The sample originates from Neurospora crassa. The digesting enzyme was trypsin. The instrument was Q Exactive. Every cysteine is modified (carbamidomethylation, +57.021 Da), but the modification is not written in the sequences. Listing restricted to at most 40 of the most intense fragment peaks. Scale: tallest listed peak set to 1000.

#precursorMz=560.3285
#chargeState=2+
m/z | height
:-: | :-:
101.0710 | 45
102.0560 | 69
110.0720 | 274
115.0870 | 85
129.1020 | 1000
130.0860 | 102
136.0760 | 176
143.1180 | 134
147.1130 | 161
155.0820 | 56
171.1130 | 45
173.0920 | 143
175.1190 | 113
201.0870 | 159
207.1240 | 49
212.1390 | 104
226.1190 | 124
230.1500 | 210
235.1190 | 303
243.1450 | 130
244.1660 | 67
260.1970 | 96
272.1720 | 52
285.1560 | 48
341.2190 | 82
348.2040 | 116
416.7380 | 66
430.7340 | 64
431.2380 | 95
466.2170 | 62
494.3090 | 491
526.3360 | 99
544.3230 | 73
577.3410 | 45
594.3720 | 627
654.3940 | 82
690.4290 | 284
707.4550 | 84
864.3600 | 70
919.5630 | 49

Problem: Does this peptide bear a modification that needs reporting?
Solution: No modification to report.

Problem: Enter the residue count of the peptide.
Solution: Length: 10 residues.

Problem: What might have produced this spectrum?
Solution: AETKPVPHIK, 99%

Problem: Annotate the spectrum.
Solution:
| m/z | ion |
|---|---|
| 147.1130 | y1 |
| 260.1970 | y2 |
| 494.3090 | y4 |
| 690.4290 | y6 |
| 201.0870 | b2 |
| 430.7340 | b8(2+) |
| 129.1020 | y1-18 |
| 130.0860 | y1-17 |
| 173.0920 | a2 |
| 348.2040 | int. PHI |
| 431.2380 | int. PVPH |
| 544.3230 | int. PVPHI |
| 102.0560 | imm(E) |
| 110.0720 | imm(H) |